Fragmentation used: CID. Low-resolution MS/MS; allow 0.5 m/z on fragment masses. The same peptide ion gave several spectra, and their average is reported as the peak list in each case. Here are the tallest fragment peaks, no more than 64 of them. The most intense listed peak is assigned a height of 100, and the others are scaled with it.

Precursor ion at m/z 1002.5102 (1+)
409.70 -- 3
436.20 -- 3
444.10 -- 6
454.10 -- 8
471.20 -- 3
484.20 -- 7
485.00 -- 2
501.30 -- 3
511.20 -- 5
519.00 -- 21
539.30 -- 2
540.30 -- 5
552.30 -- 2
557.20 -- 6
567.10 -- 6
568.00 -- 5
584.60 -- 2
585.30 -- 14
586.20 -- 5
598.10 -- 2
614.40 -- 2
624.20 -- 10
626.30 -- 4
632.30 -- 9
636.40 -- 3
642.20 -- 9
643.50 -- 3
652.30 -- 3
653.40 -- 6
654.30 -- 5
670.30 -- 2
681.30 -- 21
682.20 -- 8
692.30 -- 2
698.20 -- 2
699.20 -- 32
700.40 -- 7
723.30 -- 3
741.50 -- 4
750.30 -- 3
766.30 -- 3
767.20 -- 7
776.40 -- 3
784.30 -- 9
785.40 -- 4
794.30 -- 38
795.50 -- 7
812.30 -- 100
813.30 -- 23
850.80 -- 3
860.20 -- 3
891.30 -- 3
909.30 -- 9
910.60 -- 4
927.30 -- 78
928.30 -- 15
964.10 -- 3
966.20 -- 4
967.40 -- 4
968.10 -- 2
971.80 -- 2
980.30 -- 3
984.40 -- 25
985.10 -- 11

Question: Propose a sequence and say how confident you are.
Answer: AADIITGGLDG (very strong, 99%)

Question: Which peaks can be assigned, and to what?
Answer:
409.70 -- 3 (?)
436.20 -- 3 (?)
444.10 -- 6 (?)
454.10 -- 8 (?)
471.20 -- 3 (?)
484.20 -- 7 (?)
485.00 -- 2 (?)
501.30 -- 3 (?)
511.20 -- 5 (?)
519.00 -- 21 (y6)
539.30 -- 2 (?)
540.30 -- 5 (?)
552.30 -- 2 (?)
557.20 -- 6 (?)
567.10 -- 6 (?)
568.00 -- 5 (?)
584.60 -- 2 (?)
585.30 -- 14 (b6)
586.20 -- 5 (b6 isotope)
598.10 -- 2 (?)
614.40 -- 2 (?)
624.20 -- 10 (b7-H2O)
626.30 -- 4 (?)
632.30 -- 9 (y7)
636.40 -- 3 (?)
642.20 -- 9 (b7)
643.50 -- 3 (?)
652.30 -- 3 (?)
653.40 -- 6 (?)
654.30 -- 5 (?)
670.30 -- 2 (?)
681.30 -- 21 (b8-H2O)
682.20 -- 8 (b8-H2O isotope)
692.30 -- 2 (?)
698.20 -- 2 (?)
699.20 -- 32 (b8)
700.40 -- 7 (?)
723.30 -- 3 (?)
741.50 -- 4 (?)
750.30 -- 3 (?)
766.30 -- 3 (?)
767.20 -- 7 (?)
776.40 -- 3 (?)
784.30 -- 9 (a9)
785.40 -- 4 (?)
794.30 -- 38 (b9-H2O)
795.50 -- 7 (?)
812.30 -- 100 (b9)
813.30 -- 23 (b9 isotope)
850.80 -- 3 (?)
860.20 -- 3 (?)
891.30 -- 3 (?)
909.30 -- 9 (b10-H2O)
910.60 -- 4 (?)
927.30 -- 78 (b10)
928.30 -- 15 (b10 isotope)
964.10 -- 3 (?)
966.20 -- 4 (?)
967.40 -- 4 (?)
968.10 -- 2 (?)
971.80 -- 2 (?)
980.30 -- 3 (?)
984.40 -- 25 (precursor-H2O)
985.10 -- 11 (?)

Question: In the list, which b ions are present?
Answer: b6, b7, b8, b9 and b10.

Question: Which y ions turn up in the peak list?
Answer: y6 and y7.

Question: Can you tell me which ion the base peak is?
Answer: The peak at m/z 812.30 is the ion b9, which here means the first 9 residues (AADIITGGL), charge 1+.

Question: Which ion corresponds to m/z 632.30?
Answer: m/z 632.30 represents y7, namely the last 7 residues (ITGGLDG), charge 1+.